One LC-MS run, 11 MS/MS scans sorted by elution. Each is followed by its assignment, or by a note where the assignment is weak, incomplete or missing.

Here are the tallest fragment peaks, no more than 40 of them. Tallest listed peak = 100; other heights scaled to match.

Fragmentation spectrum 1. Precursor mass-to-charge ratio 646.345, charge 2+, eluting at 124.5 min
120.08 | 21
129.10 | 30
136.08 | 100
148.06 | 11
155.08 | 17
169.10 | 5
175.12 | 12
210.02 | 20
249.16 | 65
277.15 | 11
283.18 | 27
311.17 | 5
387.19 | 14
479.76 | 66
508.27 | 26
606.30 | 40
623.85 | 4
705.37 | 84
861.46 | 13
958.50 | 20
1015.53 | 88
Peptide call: IYGPGVVC[Carbamidomethyl]TIGR
P(correct): 99%
PTMs: carbamidomethylation on C8
Chemical formula: C57H94N16O16S
From protein: Glyoxalase (elbB, Q88CG1)
Measured neutral mass: 1290.675 Da
What each peak is:
ion	m/z
imm(Y)	136.08
int GP	155.08
y1	175.12
a2	249.16
b2	277.15
int GPGV	311.17
y9++	479.76
y10++	508.27
y5	606.30
y6	705.37
y8	861.46
y9	958.50
y10	1015.53

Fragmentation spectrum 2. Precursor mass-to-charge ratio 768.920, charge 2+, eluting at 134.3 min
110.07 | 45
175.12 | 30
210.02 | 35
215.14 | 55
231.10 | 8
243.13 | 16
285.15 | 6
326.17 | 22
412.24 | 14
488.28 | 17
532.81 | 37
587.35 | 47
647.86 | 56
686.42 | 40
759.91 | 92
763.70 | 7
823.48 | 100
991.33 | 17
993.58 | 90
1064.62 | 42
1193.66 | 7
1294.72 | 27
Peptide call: ELTEAGLHVVALER
P(correct): 99%
PTMs: none
Chemical formula: C67H113N19O22
From protein: Gluconate 2-dehydrogenase flavoprotein subunit (PP_3383, Q88HH5)
Measured neutral mass: 1535.825 Da
What each peak is:
ion	m/z
imm(H)	110.07
y1	175.12
a2	215.14
int TE	231.10
b2	243.13
b3-H2O	326.17
y7++	412.24
y4	488.28
y10++	532.81
y5	587.35
y12++	647.86
y6	686.42
precursor-H2O++	759.91
y7	823.48
y9	993.58
y10	1064.62
y11	1193.66
y12	1294.72

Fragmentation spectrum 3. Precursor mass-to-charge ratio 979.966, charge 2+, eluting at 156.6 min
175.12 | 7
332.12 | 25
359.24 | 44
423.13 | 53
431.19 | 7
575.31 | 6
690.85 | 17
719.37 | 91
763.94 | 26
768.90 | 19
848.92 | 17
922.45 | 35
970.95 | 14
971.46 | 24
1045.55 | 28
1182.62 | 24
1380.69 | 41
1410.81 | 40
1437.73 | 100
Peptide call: DFC[Carbamidomethyl]VGPTHEEVITDLAR
P(correct): 99%
PTMs: carbamidomethylation on C3
Chemical formula: C84H131N23O29S
From protein: Proline--tRNA ligase (proS, Q88NK2)
Measured neutral mass: 1957.917 Da
What each peak is:
ion	m/z
y1	175.12
y3	359.24
b3	423.13
y5	575.31
y12++	690.85
y13++	719.37
y14++	768.90
y15++	848.92
y16++	922.45
precursor-H2O++	970.95
precursor-NH3++	971.46
y9	1045.55
y10	1182.62
y12	1380.69
y13	1437.73

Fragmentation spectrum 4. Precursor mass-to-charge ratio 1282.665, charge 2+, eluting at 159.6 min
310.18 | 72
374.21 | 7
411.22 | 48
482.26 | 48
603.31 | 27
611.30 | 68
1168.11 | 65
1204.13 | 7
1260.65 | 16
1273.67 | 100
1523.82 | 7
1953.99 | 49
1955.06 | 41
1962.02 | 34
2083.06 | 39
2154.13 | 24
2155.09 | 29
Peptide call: SAAPLYPVRPEVAATTLTDEATYK
P(correct): 90%
PTMs: none
Chemical formula: C115H182N28O38
From protein: Acetyl-coenzyme A synthetase 1 (acsA1, Q88EH6)
Measured neutral mass: 2563.315 Da
What each peak is:
ion	m/z
y2	310.18
int PLY	374.21
y3	411.22
y4	482.26
b6	603.31
y5	611.30
y21++	1168.11
precursor-H2O++	1273.67
b15	1523.82
y18	1962.02
b20	2083.06
b21	2154.13

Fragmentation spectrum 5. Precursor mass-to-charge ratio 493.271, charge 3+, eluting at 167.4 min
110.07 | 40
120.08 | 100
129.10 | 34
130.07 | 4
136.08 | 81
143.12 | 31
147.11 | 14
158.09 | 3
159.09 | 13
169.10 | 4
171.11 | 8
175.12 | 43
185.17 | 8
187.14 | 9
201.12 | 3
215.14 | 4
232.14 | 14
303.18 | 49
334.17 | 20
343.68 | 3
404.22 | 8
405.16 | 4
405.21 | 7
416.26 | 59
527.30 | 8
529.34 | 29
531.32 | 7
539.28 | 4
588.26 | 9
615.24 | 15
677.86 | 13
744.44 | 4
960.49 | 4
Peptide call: GLYAITDSQLLAGR
P(correct): 99%
PTMs: none
Chemical formula: C65H108N18O21
From protein: Thiamine-phosphate synthase (thiE, Q88DP1)
Measured neutral mass: 1476.791 Da
What each peak is:
ion	m/z
imm(Y)	136.08
a2	143.12
y1-NH3	158.09
b2	171.11
y1	175.12
int IT-CO	187.14
int IT	215.14
y2	232.14
y3	303.18
b3	334.17
b4	405.21
y4	416.26
y5	529.34
y7	744.44

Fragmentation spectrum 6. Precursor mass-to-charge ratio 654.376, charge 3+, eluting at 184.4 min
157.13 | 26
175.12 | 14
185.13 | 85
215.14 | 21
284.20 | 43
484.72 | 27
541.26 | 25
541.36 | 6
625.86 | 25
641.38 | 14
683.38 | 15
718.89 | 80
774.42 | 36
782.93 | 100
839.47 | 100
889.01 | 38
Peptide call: LAVLQADLAEALPDRPLR
P(correct): 90%
PTMs: none
Chemical formula: C87H149N25O26
From protein: tRNA 5-carboxymethoxyuridine methyltransferase (cmoM, Q88QB6)
Measured neutral mass: 1960.106 Da
What each peak is:
ion	m/z
a2	157.13
y1	175.12
b2	185.13
b3	284.20
y4	541.36
y11++	625.86
y12++	683.38
y13++	718.89
y14-NH3++	774.42
y14++	782.93
y15++	839.47
y16++	889.01

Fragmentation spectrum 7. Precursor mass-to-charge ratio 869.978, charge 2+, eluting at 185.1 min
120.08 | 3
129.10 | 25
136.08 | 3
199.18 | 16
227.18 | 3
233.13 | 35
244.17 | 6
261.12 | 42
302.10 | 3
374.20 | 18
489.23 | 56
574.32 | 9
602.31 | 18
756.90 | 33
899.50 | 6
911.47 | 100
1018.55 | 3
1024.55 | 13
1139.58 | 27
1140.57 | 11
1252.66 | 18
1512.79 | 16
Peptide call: ILPYLDIPFQHASPK
P(correct): 65%
Could also be: LLPYLDIPFQHASPK, 20%
Measured neutral mass: 1737.941 Da
What each peak is (top candidate):
ion	m/z
imm(F)	120.08
y1-H2O	129.10
imm(Y)	136.08
a2	199.18
b2	227.18
int PY-CO	233.13
y2	244.17
int PY	261.12
int LPY	374.20
int PYLD	489.23
y13++	756.90
y8	911.47
y9	1024.55
y10	1139.58
y11	1252.66
y13	1512.79

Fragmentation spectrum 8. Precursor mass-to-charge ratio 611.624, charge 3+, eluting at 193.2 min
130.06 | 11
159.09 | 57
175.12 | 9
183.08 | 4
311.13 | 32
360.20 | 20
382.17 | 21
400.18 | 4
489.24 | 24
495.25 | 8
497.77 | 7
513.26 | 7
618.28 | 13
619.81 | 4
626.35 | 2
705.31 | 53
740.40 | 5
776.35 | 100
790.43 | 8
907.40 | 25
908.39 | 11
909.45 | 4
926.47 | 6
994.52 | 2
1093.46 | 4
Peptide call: EAQALLNWMASEEGQR
P(correct): 99%
PTMs: none
Chemical formula: C77H121N23O27S
From protein: Iron ABC transporter, periplasmic iron-binding protein (PP_4881, Q88DE5)
Measured neutral mass: 1831.850 Da
What each peak is:
ion	m/z
imm(W)	159.09
y1	175.12
b2-H2O	183.08
b3-H2O	311.13
y3	360.20
b4-H2O	382.17
b4	400.18
y4	489.24
b5-H2O	495.25
b5	513.26
y5	618.28
b6	626.35
y6	705.31
b7	740.40
y7	776.35
y8	907.40
b8-NH3	909.45
b8	926.47
y9	1093.46

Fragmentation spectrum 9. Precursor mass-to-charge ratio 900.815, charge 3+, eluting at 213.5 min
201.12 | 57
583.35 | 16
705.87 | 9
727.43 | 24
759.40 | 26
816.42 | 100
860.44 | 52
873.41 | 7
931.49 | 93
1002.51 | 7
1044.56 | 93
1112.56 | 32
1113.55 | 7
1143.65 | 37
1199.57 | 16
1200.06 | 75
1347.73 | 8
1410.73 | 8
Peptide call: RLEAIANTQDLGAGFVLATNDLEIR
P(correct): 90%
PTMs: none
Chemical formula: C117H194N34O39
From protein: Transcription-repair-coupling factor (mfd, Q88KZ1)
Measured neutral mass: 2699.423 Da
What each peak is:
ion	m/z
b5	583.35
b14++	705.87
y6	759.40
y7	860.44
y8	931.49
y9	1044.56
b10	1112.56
y10	1143.65
y12	1347.73
b14	1410.73

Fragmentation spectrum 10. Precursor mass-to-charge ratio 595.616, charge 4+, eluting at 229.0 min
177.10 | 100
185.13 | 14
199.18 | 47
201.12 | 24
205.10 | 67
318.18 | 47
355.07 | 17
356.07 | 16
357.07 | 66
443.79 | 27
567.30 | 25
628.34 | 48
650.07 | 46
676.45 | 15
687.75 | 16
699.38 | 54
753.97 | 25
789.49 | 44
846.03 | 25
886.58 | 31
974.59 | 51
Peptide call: GFLIGSIIAHQLNKPLILFRK isolated at M+1
P(correct): 90%
PTMs: none
Chemical formula: C114H188N30O25
Measured neutral mass: 2378.435 Da (M+1 peak)
What each peak is:
ion	m/z
a2	177.10
int IA	185.13
int SI	201.12
b2	205.10
b3	318.18
y7++	443.79
y17+++	650.07
y5	676.45
y18+++	687.75
y12++	753.97
y13++	789.49
y14++	846.03
y7	886.58
y17++	974.59

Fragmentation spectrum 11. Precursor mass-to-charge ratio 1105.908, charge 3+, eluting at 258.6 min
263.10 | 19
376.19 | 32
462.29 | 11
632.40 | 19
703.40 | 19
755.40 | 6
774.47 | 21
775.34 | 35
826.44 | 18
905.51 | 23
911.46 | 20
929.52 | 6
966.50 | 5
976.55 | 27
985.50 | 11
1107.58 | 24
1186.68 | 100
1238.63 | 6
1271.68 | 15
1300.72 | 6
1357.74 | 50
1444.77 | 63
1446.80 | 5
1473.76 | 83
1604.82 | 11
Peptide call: EIMGC[Carbamidomethyl]IAPLGPVYQAGTLSGNPLAMAAGLTTLK
P(correct): 90%
PTMs: carbamidomethylation on C5
Chemical formula: C146H243N37O44S3
From protein: Glutamate-1-semialdehyde 2,1-aminomutase (hemL, Q88DP0)
Measured neutral mass: 3314.702 Da
What each peak is:
ion	m/z
y4	462.29
y6	632.40
y8	774.47
b7	775.34
y9	905.51
y10	976.55
b9	985.50
y12	1186.68
b12	1238.63
y13	1300.72
y14	1357.74
y15	1444.77

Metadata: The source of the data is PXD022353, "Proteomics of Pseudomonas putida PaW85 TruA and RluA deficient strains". This one is from Pseudomonas putida KT2440. Sample conditions: strain: PaW85 (KT2440 isogenic); material: whole cells; genotype: wild type; medium: M9 glucose + casamino acids; time: mid-log phase. Proteolytic enzyme: trypsin. Instrument = LTQ Orbitrap XL.